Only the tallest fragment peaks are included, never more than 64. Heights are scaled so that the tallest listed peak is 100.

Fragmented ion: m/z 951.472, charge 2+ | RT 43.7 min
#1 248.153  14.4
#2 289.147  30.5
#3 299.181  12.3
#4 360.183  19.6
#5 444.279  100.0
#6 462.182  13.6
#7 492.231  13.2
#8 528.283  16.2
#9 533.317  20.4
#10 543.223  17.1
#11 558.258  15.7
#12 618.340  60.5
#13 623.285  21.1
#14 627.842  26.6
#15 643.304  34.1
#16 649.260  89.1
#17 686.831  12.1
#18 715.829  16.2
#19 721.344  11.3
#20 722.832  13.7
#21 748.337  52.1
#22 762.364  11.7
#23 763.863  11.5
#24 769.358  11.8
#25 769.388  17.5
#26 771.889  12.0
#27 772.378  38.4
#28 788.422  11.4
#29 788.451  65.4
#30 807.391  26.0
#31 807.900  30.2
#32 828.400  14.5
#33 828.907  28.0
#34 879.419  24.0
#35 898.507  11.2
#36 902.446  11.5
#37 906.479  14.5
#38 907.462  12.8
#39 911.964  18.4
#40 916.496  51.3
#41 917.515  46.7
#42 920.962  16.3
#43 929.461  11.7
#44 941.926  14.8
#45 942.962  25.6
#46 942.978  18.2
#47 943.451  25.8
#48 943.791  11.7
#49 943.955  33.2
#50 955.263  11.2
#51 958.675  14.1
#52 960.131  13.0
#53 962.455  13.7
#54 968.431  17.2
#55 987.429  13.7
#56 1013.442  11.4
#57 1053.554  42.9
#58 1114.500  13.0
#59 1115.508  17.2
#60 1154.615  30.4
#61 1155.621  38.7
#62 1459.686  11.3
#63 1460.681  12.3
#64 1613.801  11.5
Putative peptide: [Delta:H(2)C(2)]-VYAC[Carbamidomethyl]EVTHQGLSSPVTK
Match confidence: 90%
Also possible: none in contention
Monoisotopic mass: 1900.9353 Da
Share of listed intensity explained: 47%
Cleavages seen: 9 of 16
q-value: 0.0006
Measured neutral mass: 1900.929 Da
Order taken from the database: V1-Y2, C4-E5, G10-L11, P14-K17
Explained peaks:
m/z 444.28: y4
m/z 618.34: y6
m/z 649.26: b5
m/z 748.34: b6
m/z 769.36: b14-18^2+
m/z 771.89: y14^2+
m/z 788.45: y8
m/z 807.39: y15^2+
m/z 807.90: y15^2+ 13C
m/z 898.51: y9-18
m/z 916.50: y9
m/z 942.96: prec-17^2+
m/z 968.43: b8-18
m/z 1053.55: y10
m/z 1114.50: b9
m/z 1115.51: b9 13C
m/z 1154.62: y11
m/z 1155.62: y11 13C
m/z 1613.80: y15

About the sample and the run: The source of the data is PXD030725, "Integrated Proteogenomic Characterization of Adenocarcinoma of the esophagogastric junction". The sample is from Homo sapiens. Recorded for this sample: material: esophagogastric junction tissue. Protease for the digest: trypsin. Spectra were acquired on autoflex.